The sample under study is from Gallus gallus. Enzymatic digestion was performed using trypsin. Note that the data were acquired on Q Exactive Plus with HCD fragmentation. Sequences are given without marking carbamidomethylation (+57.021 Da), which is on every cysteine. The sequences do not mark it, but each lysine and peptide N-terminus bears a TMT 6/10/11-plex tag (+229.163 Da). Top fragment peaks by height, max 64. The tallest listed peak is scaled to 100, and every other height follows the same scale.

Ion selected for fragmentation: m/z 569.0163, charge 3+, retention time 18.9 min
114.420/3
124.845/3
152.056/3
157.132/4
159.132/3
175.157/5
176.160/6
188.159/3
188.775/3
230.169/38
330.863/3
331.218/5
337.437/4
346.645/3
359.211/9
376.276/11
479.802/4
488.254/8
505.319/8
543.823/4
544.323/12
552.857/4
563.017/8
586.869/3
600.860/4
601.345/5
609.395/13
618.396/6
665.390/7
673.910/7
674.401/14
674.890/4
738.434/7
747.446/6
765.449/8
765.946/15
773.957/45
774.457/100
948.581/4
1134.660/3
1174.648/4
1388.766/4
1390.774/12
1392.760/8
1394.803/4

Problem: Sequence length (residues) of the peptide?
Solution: Residue count: 8.

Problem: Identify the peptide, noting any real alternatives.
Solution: EEIKELEK - near certain

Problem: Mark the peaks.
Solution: 376.276 = y1; 505.319 = y2; 618.396 = y3; 747.446 = y4; 552.857 = y5++; 609.395 = y6++; 673.910 = y7++; 359.211 = b1; 488.254 = b2; 601.345 = b3; 479.802 = b4++; 544.323 = b5++; 600.860 = b6++; 665.390 = b7++; 331.218 = a1; 563.017 = precursor-H2O+++; 230.169 = intact tag